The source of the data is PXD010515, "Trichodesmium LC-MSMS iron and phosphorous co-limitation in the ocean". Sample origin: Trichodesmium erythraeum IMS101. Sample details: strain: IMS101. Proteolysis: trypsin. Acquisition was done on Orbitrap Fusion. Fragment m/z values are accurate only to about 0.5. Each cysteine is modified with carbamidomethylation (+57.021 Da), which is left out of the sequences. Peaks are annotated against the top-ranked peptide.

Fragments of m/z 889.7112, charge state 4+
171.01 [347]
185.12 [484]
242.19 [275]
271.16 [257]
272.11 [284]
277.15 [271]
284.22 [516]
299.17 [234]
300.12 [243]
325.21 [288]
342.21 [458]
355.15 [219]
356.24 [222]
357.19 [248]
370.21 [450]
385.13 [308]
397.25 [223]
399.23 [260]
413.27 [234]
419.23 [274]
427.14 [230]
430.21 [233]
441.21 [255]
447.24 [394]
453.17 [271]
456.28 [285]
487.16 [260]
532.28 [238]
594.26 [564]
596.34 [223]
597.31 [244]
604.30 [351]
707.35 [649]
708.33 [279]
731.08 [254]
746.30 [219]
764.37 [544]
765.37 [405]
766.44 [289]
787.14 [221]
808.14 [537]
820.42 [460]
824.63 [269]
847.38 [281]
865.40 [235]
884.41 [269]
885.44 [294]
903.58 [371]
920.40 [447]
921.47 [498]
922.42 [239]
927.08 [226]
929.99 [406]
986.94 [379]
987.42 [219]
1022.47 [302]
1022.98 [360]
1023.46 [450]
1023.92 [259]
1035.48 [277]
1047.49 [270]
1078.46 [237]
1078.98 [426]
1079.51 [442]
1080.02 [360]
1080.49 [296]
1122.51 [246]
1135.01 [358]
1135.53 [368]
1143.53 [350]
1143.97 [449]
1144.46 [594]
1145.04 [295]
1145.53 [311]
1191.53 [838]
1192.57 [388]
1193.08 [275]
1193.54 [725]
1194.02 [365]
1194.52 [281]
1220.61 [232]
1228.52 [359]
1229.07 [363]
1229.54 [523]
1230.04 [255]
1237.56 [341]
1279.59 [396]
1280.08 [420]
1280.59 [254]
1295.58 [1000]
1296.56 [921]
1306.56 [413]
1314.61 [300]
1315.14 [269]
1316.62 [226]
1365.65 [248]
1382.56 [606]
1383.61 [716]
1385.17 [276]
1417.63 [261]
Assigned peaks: b2 171.01, b3 284.22, y4-H2O 342.21, b4 355.15, y6 604.30, y8 847.38, y18++ 986.94, y19++ 1022.98, y20++ 1079.51, y21++ 1143.97, y22++ 1193.54, y23++ 1229.07, y24++ 1279.59, y25++ 1314.61, y12 1365.65
Proposed peptide: VAIAGAGLAGM(+15.99)ATAVELADAGHQVEIFESRPFVGGK
Reliability: good, 90%
Other possibilities: none
PTMs: oxidation on M11
Precursor error: -1.0 ppm
Intensity explained: 16%
Backbone bonds with an ion: 14 of 35
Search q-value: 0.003
From protein: 9,9'-di-cis-zeta-carotene desaturase (Tery_3954, Q10XP3)
Residues: 3-38
Protein's organism: Trichodesmium erythraeum
Measured neutral mass: 3554.816 Da
Stretches of unproven order: V1-A2, G5-M11, D19-V24, E25-E28, S29-R30, P31-K36